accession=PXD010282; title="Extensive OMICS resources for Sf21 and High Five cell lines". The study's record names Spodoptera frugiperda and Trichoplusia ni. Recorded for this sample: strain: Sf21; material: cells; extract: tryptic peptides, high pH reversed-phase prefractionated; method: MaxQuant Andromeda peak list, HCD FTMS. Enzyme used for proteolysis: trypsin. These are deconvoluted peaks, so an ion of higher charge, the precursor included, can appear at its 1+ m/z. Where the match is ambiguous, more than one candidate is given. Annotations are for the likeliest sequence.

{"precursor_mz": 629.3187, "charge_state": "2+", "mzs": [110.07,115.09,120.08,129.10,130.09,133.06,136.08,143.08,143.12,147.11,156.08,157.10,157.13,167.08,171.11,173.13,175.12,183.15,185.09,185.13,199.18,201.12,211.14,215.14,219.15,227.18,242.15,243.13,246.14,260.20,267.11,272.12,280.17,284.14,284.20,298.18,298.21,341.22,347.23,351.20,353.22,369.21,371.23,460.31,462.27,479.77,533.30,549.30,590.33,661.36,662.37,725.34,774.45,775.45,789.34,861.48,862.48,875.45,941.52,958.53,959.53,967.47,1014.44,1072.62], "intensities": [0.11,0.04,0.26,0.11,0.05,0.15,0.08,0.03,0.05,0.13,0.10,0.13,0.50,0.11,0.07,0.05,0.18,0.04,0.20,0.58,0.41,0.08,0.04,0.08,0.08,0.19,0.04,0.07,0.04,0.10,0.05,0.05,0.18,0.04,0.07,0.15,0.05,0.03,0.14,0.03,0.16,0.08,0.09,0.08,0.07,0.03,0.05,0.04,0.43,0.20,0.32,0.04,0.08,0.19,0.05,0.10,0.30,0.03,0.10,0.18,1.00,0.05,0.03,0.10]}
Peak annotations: 156.08: y1 +H | 284.14: y2 +Q | 789.34: y6 | 227.18: b2 +LI | 267.11: y2-17 | 725.34: y6-64 | 967.47: y8-64 | 1014.44: y8-17 | 199.18: a2 | 110.07: immonium H
Likeliest peptide: LILEM(+15.99)NMLQH (20%); LILEMNM(+15.99)LQH (15%)
Localization is not certain.
Measured neutral mass: 1256.623 Da